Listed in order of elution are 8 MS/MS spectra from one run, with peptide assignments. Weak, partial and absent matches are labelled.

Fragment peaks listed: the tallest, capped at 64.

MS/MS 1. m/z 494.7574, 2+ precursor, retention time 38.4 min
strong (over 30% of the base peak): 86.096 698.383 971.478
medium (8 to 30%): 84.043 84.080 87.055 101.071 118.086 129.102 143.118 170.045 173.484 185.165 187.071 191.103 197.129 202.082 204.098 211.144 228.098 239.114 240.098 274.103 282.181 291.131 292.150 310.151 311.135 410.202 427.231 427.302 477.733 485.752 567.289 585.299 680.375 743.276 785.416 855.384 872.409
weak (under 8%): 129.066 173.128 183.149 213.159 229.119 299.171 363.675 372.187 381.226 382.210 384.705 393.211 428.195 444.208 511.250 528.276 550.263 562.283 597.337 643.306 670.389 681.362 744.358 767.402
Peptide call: QQAVTGISNA - firm
Modifications: none
Monoisotopic mass: 987.4985 Da
Error: +1.7 ppm
Protein: Catenin alpha-1 (CTNNA1, P35221)
Protein positions: 249-258
Organism: Homo sapiens
Observed mass: 987.500 Da
Residues whose order the peaks leave open: Q1-V4, N9-A10
Identified fragments: 84.043 (immonium Q-17); 86.096 (immonium L/I); 87.055 (immonium N); 101.071 (a(1)); 187.071 (y(2)-17); 202.082 (int(SN)); 204.098 (y(2)); 239.114 (b(2)-18); 240.098 (b(2)-17); 274.103 (y(3)-17); 291.131 (y(3)); 299.171 (int(QAV)); 310.151 (b(3)-18); 311.135 (b(3)-17); 372.187 (int(GISN)); 410.202 (b(4)-17); 427.231 (b(4)); 444.208 (y(5)-17); 485.752 (parent-18(2+)); 511.250 (b(5)-17); 528.276 (b(5)); 562.283 (y(6)); 567.289 (b(6)-18); 585.299 (b(6)); 670.389 (a(7)); 680.375 (b(7)-18); 681.362 (b(7)-17); 698.383 (b(7)); 767.402 (b(8)-18); 785.416 (b(8))

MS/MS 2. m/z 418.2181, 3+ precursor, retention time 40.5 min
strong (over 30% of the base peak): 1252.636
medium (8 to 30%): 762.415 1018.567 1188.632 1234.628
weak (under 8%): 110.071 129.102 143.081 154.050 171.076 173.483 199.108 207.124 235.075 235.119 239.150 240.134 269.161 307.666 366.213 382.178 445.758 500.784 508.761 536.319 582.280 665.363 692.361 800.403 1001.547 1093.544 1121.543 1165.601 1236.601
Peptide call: SM(ox)QKPEGLPHI - firm
Modifications: oxidation on M2
Monoisotopic mass: 1251.6282 Da
Error: +3.4 ppm
Protein: Eukaryotic translation initiation factor 4 gamma 1 (EIF4G1, Q04637)
Protein positions: 626-636
Organism: Homo sapiens
Observed mass: 1251.632 Da
Residues whose order the peaks leave open: G7-L8
Identified fragments: 110.071 (immonium H); 171.076 (b(2)-64); 235.075 (b(2)); 269.161 (y(2)); 366.213 (y(3)); 445.758 (y(8)(2+)); 500.784 (y(9)-18(2+)); 536.319 (y(5)); 665.363 (y(6)); 762.415 (y(7)); 1001.547 (y(9)-17); 1018.567 (y(9)); 1093.544 (a(10)); 1121.543 (b(10)); 1165.601 (y(10)); 1252.636 (parent)

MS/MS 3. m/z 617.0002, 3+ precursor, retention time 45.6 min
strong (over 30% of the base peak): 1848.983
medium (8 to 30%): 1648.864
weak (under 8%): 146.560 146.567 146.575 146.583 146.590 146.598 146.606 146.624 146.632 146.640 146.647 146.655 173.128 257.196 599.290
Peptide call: SIFGVKNKGDGKSSGPTGL - tentative
Observed mass: 1847.979 Da
Identified fragments: 173.128 (a(2)); 1648.864 (y(17)); 1848.983 (parent)

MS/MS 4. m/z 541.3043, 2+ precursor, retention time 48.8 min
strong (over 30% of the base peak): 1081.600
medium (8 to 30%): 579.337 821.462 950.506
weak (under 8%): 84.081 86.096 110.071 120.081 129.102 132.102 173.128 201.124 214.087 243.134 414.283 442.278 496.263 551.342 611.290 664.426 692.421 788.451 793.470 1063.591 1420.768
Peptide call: RTLAHLEEL - firm
Modifications: none
Monoisotopic mass: 1080.5928 Da
Error: +1.2 ppm
Protein: Integrator complex assembly factor BRAT1 (BRAT1, Q6PJG6)
Protein positions: 367-375
Organism: Homo sapiens
Observed mass: 1080.594 Da
Residues whose order the peaks leave open: R1-A4
Identified fragments: 86.096 (immonium L/I); 110.071 (immonium H); 132.102 (y(1)); 243.134 (y(2)-18); 414.283 (a(4)); 442.278 (b(4)); 551.342 (a(5)); 579.337 (b(5)); 664.426 (a(6)); 692.421 (b(6)); 793.470 (a(7)); 821.462 (b(7)); 950.506 (b(8)); 1081.600 (parent)

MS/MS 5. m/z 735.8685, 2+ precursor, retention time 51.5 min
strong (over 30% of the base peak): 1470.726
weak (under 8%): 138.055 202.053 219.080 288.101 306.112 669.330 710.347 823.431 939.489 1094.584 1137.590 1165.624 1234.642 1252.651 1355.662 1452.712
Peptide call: AM(ox)SAGTLLTAHSPTP - good
Modifications: oxidation on M2
Monoisotopic mass: 1469.7184 Da
Error: +2.7 ppm
Protein: Myelin-associated neurite-outgrowth inhibitor (FAM168B, A1KXE4)
Protein positions: 155-169
Organism: Homo sapiens
Observed mass: 1469.722 Da
Residues whose order the peaks leave open: A1-M2, G5-L7, T9-T14
Identified fragments: 219.080 (b(2)); 288.101 (b(3)-18); 306.112 (b(3)); 669.330 (b(14)-18(2+)); 710.347 (y(7)); 823.431 (y(8)); 1094.584 (y(11)); 1165.624 (y(12)); 1234.642 (y(13)-18); 1252.651 (y(13)); 1355.662 (b(14)); 1470.726 (parent)

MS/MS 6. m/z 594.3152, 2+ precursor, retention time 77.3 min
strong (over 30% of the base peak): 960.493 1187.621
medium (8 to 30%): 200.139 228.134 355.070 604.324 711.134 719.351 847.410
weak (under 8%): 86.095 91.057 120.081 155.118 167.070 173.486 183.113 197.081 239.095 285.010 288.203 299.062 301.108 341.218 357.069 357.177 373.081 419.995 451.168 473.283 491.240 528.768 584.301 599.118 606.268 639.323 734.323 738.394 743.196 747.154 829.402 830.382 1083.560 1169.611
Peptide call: NLLQDMGQRL - firm
Modifications: none
Monoisotopic mass: 1186.6128 Da
Error: +2.5 ppm
Protein: Cyclin-T1 (CCNT1, O60563)
Protein positions: 43-52
Organism: Homo sapiens
Observed mass: 1186.616 Da
Residues whose order the peaks leave open: N1-L2, G7-Q8
Identified fragments: 86.095 (immonium L/I); 200.139 (a(2)); 228.134 (b(2)); 288.203 (y(2)); 341.218 (b(3)); 357.177 (int(LQD)); 473.283 (y(4)); 528.768 (b(9)(2+)); 584.301 (b(5)); 604.324 (y(5)); 719.351 (y(6)); 829.402 (y(7)-18); 830.382 (y(7)-17); 847.410 (y(7)); 960.493 (y(8)); 1187.621 (parent)

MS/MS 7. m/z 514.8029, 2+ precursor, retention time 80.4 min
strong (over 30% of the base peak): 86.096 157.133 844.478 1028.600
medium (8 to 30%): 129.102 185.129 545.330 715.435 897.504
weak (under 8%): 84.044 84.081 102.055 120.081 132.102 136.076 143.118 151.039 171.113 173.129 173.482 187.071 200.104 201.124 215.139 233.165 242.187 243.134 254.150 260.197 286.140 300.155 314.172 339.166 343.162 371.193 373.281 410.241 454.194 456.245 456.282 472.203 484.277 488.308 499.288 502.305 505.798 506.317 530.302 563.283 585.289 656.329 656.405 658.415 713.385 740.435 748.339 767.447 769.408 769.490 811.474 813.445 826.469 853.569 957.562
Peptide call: ALEGLGDLKL - firm
Modifications: none
Monoisotopic mass: 1027.5914 Da
Error: -0.1 ppm
Observed mass: 1027.591 Da
Residues whose order the peaks leave open: none
Identified fragments: 84.044 (immonium E-18); 84.081 (immonium K-17); 86.096 (immonium L/I); 102.055 (immonium E); 132.102 (y(1)); 143.118 (int(GL-28)); 157.133 (a(2)); 171.113 (int(GL)); 185.129 (b(2)); 187.071 (int(EG)); 215.139 (int(LE-28)); 242.187 (y(2)-18); 243.134 (int(LE)); 260.197 (y(2)); 286.140 (int(LGD)); 300.155 (int(LEG)); 314.172 (b(3)); 343.162 (int(GLGD)); 371.193 (b(4)); 373.281 (y(3)); 456.282 (a(5)); 484.277 (b(5)); 488.308 (y(4)); 505.798 (parent-18(2+)); 545.330 (y(5)); 656.329 (b(7)); 658.415 (y(6)); 715.435 (y(7)); 769.408 (b(8)); 826.469 (y(8)-18); 844.478 (y(8)); 897.504 (b(9)); 957.562 (y(9)); 1028.600 (parent)
Probable co-eluting peptide: VLM(ox)GLPLAQA [z=2] - 499.288 (y(5)); 530.302 (b(5)); 740.435 (b(7)); 811.474 (b(8))

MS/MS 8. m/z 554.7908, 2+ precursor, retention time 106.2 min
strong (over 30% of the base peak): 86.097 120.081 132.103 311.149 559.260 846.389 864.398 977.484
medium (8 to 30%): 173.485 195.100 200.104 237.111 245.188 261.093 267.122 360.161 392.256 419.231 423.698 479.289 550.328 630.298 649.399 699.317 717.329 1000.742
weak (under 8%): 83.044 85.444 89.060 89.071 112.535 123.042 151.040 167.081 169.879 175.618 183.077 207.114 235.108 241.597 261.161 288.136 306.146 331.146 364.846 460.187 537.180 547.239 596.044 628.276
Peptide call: AQMEVASFLL - firm
Modifications: none
Monoisotopic mass: 1107.5634 Da
Error: +3.3 ppm
Protein: Cell division cycle protein 20 homolog (CDC20, Q12834)
Protein positions: 86-95
Organism: Homo sapiens
Observed mass: 1107.567 Da
Residues whose order the peaks leave open: A1-Q2
Identified fragments: 86.097 (immonium L/I); 120.081 (immonium F); 132.103 (y(1)); 183.077 (b(2)-17); 200.104 (b(2)); 207.114 (int(SF-28)); 235.108 (int(SF)); 245.188 (y(2)); 261.093 (int(ME)); 261.161 (int(FL)); 288.136 (int(ASF-18)); 306.146 (int(ASF)); 331.146 (b(3)); 360.161 (int(MEV)); 392.256 (y(3)); 419.231 (int(ASFL)); 460.187 (b(4)); 479.289 (y(4)); 550.328 (y(5)); 559.260 (b(5)); 630.298 (b(6)); 649.399 (y(6)); 699.317 (b(7)-18); 717.329 (b(7)); 846.389 (b(8)-18); 864.398 (b(8)); 977.484 (b(9))

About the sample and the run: organism=Homo sapiens. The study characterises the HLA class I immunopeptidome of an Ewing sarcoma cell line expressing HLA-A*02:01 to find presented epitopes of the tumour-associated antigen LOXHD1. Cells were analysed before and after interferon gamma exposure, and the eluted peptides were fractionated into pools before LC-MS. Conditions of this sample: run type: fraction series; strain: SK-N-MC expressing HLA-A*02:01; material: cells; health: Ewing sarcoma; treatment: untreated; extract: HLA class I peptides (bb7.2 immunoprecipitation); fraction: 10. Protease digestion: not performed. The measurements were made on Orbitrap Fusion.